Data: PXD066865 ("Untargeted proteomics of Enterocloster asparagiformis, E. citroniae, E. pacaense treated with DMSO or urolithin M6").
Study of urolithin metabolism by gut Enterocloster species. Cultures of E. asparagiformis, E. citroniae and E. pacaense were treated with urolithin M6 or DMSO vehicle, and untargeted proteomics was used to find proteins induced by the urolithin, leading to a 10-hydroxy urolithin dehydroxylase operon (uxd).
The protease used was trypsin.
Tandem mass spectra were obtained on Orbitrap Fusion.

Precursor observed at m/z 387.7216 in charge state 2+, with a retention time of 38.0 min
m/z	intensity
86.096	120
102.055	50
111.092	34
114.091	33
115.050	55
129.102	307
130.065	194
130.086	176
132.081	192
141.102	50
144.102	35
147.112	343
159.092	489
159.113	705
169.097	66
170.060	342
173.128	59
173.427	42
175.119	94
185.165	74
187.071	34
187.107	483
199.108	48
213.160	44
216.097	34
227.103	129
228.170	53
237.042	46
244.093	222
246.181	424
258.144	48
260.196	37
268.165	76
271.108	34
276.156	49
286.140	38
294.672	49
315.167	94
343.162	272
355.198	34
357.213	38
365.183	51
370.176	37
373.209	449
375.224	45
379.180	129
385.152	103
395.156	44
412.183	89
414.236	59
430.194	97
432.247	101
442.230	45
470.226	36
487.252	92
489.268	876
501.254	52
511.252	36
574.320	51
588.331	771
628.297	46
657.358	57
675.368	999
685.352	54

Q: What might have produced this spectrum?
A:
  VSVGGEVK [99%]

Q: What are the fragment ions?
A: 102.055 [imm. E], 115.050 [internal GG], 129.102 [y1-H2O], 130.086 [y1-NH3], 147.112 [y1], 159.113 [a2], 169.097 [b2-H2O], 187.071 [internal GE], 187.107 [b2], 228.170 [y2-H2O], 244.093 [internal GGE], 246.181 [y2], 268.165 [b3-H2O], 286.140 [internal GEV], 294.672 [y6++], 343.162 [internal VGGE], 357.213 [y3-H2O], 375.224 [y3], 414.236 [y4-H2O], 432.247 [y4], 489.268 [y5], 511.252 [b6-H2O], 588.331 [y6], 657.358 [y7-H2O], 675.368 [y7]

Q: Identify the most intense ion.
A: That peak, m/z 675.368, is y7: the last 7 residues (SVGGEVK), charge 1+.

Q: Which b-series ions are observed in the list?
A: b2.

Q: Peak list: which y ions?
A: y1, y2, y3, y4, y5, y6 and y7.